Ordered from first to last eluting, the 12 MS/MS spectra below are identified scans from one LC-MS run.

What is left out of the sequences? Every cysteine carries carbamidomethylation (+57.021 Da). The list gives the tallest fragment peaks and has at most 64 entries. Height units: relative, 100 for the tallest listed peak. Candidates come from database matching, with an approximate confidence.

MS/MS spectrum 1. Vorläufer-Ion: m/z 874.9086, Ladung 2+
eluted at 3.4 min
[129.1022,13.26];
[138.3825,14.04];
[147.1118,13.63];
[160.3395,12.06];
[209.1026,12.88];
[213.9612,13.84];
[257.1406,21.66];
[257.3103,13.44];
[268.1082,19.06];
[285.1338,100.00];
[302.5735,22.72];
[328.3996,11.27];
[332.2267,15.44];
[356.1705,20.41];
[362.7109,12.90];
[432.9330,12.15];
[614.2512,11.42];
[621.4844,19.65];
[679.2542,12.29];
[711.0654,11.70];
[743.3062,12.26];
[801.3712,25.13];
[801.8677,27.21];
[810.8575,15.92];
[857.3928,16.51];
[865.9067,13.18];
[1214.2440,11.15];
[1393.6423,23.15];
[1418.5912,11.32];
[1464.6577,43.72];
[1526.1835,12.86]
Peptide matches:
  FHAEEEGSSKDAEGKK	fairly confident
Fragment matches:
147.1118 → y1 +K
332.2267 → y3 +GK
1393.6423 → y13
1464.6577 → y14 +A
801.3712 → y15++ +H
285.1338 → b2 +FH
356.1705 → b3 +A
614.2512 → b5 +EE
743.3062 → b6 +E
801.8677 → b15++
129.1022 → y1-H2O
257.1406 → a2
865.9067 → precursor-H2O++
209.1026 → int. HA

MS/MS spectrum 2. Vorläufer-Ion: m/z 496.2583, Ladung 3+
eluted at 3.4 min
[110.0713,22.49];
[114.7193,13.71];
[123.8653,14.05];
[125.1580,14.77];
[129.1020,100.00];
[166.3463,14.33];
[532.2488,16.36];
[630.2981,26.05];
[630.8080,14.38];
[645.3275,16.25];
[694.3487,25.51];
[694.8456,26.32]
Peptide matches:
  VKDNQEKIENNR	fairly confident
Fragment matches:
532.2488 → y4
645.3275 → y5 +I
630.2981 → y10++
694.3487 → y11++ +K
694.8456 → y11++ M+1

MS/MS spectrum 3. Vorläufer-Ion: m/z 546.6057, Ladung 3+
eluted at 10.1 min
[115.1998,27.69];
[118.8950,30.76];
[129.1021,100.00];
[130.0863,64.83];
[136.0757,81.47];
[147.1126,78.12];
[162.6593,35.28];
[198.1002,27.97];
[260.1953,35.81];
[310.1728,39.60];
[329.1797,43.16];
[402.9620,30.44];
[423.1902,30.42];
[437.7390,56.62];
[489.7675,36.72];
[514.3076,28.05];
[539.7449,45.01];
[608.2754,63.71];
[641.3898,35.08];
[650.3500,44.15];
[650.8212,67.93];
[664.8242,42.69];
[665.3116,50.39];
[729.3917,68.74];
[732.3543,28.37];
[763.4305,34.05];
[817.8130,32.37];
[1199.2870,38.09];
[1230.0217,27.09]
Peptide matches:
  RAEAEDSYRHIYK	fairly confident
Fragment matches:
147.1126 → y1 +K
310.1728 → y2 +Y
539.7449 → b9++
608.2754 → b10++ +H
664.8242 → b11++ +I
129.1021 → y1-H2O
130.0863 → y1-NH3
732.3543 → y12-H2O++
136.0757 → imm. Y

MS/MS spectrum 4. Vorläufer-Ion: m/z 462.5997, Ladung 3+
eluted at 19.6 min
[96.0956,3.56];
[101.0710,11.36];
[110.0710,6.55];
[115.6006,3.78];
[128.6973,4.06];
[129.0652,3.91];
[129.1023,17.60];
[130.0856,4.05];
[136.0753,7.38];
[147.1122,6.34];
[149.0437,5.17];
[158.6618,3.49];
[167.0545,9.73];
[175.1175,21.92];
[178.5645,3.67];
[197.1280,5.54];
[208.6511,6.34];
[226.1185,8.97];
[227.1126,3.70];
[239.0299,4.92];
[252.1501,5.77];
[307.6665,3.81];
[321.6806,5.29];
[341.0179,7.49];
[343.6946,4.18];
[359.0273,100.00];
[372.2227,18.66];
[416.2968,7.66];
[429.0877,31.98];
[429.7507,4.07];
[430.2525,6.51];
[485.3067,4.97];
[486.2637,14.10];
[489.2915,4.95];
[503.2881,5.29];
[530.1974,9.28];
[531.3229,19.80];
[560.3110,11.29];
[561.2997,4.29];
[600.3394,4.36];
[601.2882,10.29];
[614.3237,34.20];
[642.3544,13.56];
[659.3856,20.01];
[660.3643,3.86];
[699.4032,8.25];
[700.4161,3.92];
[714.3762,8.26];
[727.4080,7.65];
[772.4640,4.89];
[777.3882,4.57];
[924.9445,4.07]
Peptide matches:
  SRLEQIQDLKR	confident
Fragment matches:
175.1175 → y1 +R
416.2968 → y3 +LK
208.6511 → y3++
531.3229 → y4 +D
659.3856 → y5 +Q
772.4640 → y6 +I
486.2637 → b4
614.3237 → b5 +Q
307.6665 → b5++
727.4080 → b6 +I
642.3544 → y5-NH3
321.6806 → y5-NH3++
227.1126 → b2-NH3
101.0710 → imm. Q
Likely also present: AHSSM[Oxidation]VGVDLPQK/3 at m/z 462.23, with y1 147.1122, y3 372.2227, y4 485.3067, b5 530.1974, y6 699.4032

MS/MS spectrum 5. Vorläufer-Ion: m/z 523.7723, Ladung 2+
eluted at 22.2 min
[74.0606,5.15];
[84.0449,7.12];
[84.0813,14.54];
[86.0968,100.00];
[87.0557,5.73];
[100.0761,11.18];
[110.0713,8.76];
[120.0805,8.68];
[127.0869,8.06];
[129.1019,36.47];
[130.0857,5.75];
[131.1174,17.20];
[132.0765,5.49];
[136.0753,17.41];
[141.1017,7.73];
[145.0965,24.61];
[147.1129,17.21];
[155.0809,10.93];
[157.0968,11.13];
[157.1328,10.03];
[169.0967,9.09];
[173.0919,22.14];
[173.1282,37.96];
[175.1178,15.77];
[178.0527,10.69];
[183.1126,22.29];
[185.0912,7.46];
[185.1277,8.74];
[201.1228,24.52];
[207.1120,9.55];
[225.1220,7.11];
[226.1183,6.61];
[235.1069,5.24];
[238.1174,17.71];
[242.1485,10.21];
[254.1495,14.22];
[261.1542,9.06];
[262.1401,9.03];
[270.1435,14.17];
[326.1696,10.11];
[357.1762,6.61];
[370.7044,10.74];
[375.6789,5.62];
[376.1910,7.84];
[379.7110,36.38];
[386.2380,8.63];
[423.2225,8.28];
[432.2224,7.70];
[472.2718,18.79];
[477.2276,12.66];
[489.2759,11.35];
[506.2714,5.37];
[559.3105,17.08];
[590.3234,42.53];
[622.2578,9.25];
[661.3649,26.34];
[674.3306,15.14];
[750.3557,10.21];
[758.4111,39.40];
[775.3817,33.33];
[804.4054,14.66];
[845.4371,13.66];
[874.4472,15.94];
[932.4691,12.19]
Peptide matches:
  ATVTDSPLDK	confident
Fragment matches:
147.1129 → y1 +K
262.1401 → y2 +D
472.2718 → y4 +PL
559.3105 → y5 +S
674.3306 → y6 +D
775.3817 → y7 +T
874.4472 → y8 +V
173.0919 → b2 +AT
129.1019 → y1-H2O
130.0857 → y1-NH3
155.0809 → b2-H2O
254.1495 → b3-H2O
145.0965 → a2
326.1696 → int. PLD
74.0606 → imm. T
84.0813 → imm. K-NH3
86.0968 → imm. L/I

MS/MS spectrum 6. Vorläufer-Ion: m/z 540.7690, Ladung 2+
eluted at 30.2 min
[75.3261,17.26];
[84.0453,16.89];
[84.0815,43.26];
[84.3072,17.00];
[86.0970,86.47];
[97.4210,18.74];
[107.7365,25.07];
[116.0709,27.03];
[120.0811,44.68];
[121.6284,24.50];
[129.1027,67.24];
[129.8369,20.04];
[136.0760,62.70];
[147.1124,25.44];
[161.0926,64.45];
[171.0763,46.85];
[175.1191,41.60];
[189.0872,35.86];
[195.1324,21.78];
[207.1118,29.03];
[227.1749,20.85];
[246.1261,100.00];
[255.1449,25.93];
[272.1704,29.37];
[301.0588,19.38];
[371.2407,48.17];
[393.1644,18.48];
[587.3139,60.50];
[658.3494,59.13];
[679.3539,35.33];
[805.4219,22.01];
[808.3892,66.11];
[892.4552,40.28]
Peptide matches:
  STSFATDVPR	confident
Fragment matches:
175.1191 → y1 +R
272.1704 → y2 +P
371.2407 → y3 +V
587.3139 → y5 +TD
658.3494 → y6 +A
805.4219 → y7 +F
892.4552 → y8 +S
189.0872 → b2 +ST
255.1449 → y2-NH3
171.0763 → b2-H2O
161.0926 → a2
120.0811 → imm. F

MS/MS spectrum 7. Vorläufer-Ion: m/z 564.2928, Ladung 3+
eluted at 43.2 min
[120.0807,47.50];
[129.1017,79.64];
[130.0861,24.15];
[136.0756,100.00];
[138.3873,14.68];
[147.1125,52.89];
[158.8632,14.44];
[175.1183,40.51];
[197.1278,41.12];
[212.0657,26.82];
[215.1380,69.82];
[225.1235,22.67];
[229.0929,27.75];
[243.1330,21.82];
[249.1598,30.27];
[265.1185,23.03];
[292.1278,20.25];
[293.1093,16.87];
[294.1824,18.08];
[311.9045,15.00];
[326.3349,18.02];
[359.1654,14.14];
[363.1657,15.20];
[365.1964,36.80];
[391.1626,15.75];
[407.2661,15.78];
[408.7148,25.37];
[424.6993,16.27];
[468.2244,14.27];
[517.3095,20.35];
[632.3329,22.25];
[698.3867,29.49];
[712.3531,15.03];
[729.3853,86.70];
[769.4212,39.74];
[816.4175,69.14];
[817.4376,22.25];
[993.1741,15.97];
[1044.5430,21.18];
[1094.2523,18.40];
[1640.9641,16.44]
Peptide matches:
  EIIYENLSPDDVKR	fairly confident
Fragment matches:
175.1183 → y1 +R
517.3095 → y4 +DVK
632.3329 → y5 +D
729.3853 → y6 +P
365.1964 → y6++
816.4175 → y7 +S
408.7148 → y7++
243.1330 → b2 +EI
712.3531 → y6-NH3
225.1235 → b2-H2O
215.1380 → a2
265.1185 → int. YE-CO
293.1093 → int. YE
136.0756 → imm. Y

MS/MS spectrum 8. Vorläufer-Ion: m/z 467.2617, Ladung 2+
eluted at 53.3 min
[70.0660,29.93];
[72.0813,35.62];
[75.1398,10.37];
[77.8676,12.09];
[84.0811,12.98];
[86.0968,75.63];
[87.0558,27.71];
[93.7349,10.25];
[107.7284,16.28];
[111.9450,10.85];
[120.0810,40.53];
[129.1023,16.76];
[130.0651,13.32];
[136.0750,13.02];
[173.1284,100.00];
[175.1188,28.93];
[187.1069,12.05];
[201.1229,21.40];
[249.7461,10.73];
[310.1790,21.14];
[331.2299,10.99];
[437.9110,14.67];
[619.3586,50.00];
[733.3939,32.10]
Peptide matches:
  SLNPFSLR	fairly confident
Fragment matches:
175.1188 → y1 +R
619.3586 → y5
310.1790 → y5++
733.3939 → y6 +N
201.1229 → b2 +SL
173.1284 → a2
70.0660 → imm. P
86.0968 → imm. L/I
87.0558 → imm. N
120.0810 → imm. F

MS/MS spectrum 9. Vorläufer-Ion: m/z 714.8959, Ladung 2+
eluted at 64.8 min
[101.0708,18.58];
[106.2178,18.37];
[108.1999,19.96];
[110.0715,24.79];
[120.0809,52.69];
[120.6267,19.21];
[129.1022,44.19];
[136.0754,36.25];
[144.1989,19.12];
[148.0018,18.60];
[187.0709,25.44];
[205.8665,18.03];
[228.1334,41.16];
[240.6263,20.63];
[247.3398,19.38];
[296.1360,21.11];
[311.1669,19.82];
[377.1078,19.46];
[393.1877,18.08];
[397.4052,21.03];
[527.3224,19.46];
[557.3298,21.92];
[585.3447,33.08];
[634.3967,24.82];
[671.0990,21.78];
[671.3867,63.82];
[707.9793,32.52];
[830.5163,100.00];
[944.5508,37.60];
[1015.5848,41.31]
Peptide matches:
  ADVQANPVFQLVK	fairly confident
Fragment matches:
634.3967 → y5
830.5163 → y7 +PV
944.5508 → y8 +N
1015.5848 → y9 +A
187.0709 → b2 +AD
129.1022 → y1-H2O
101.0708 → imm. Q
120.0809 → imm. F

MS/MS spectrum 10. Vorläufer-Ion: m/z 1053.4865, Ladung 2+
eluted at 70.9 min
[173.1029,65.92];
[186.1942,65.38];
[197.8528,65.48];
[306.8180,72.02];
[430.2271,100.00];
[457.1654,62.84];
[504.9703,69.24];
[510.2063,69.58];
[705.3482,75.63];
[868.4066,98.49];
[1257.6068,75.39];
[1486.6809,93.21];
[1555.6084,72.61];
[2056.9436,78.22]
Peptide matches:
  GSFSQLNDFEIYTSSPADK	fairly confident
Fragment matches:
430.2271 → y4
705.3482 → y7 +TSS
868.4066 → y8 +Y
1257.6068 → y11 +FEI
1486.6809 → y13 +ND

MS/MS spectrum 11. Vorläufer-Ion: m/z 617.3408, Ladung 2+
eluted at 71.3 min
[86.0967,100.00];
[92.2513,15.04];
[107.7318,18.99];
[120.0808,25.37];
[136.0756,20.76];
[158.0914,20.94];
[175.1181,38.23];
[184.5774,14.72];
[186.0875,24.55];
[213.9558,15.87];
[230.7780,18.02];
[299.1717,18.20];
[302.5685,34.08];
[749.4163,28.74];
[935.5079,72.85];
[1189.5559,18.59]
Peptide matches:
  NAIWYGLLQR	fairly confident
Fragment matches:
175.1181 → y1 +R
749.4163 → y6
935.5079 → y7 +W
186.0875 → b2 +NA
299.1717 → b3 +I
158.0914 → a2
86.0967 → imm. L/I
136.0756 → imm. Y

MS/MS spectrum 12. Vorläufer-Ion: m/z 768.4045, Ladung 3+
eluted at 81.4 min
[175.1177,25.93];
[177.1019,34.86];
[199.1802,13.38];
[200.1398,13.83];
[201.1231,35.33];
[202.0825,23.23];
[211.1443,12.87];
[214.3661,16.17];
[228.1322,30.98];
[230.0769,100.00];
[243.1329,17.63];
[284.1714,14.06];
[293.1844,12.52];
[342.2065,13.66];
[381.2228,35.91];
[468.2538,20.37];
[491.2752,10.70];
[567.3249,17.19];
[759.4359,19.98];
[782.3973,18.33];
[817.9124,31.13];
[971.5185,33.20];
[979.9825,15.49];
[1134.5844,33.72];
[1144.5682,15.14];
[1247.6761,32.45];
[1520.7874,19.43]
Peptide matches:
  DNVNLNLSSVIYYQIVSPHK	fairly confident
Fragment matches:
284.1714 → y2 +HK
381.2228 → y3 +P
468.2538 → y4 +S
567.3249 → y5 +V
971.5185 → y8 +YQI
1134.5844 → y9 +Y
1247.6761 → y10 +I
1520.7874 → y13 +SSV
230.0769 → b2 +DN
202.0825 → a2
200.1398 → int. NL-CO
201.1231 → int. LS
228.1322 → int. NL

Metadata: The sample was prepared from Aspergillus brasiliensis CBS 101740. Recorded for this sample: strain: CBS 101740; material: conidia; treatment: pulsed light; dose: 1.24 J/cm2. The proteins underwent trypsin digestion. Instrument: Q Exactive HF.